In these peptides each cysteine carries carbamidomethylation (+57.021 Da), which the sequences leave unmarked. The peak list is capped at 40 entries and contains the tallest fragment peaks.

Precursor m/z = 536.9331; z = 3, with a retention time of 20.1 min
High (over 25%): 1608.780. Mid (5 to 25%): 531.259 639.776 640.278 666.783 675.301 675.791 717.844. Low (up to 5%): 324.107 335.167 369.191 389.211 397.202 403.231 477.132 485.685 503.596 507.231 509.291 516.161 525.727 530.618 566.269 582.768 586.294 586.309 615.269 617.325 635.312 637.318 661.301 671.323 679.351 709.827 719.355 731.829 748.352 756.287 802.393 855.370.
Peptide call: RDSLYCDRPDALK (90%)
Elemental formula: C67H109N21O23S
Share of listed intensity explained: 58%
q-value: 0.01
From protein: Isoleucine--tRNA ligase (ileS, Q9AAA5)
Protein positions: 772-784
Neutral mass: 1607.777 Da
Annotated peaks: 635.312 [b5]; 639.776 [b10++]; 675.301 [b11++]; 731.829 [b12++]; 717.844 [y12-H2O++]; 666.783 [b11-NH3++]; 531.259 [parent-NH3+++]; 1608.780 [parent]

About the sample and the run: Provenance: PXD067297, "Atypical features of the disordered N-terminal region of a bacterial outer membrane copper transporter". The biological material was derived from Caulobacter vibrioides NA1000. Experimental condition: strain: NA1000; medium: PYE. Digestion of the proteins employed trypsin. MS instrument: timsTOF Pro.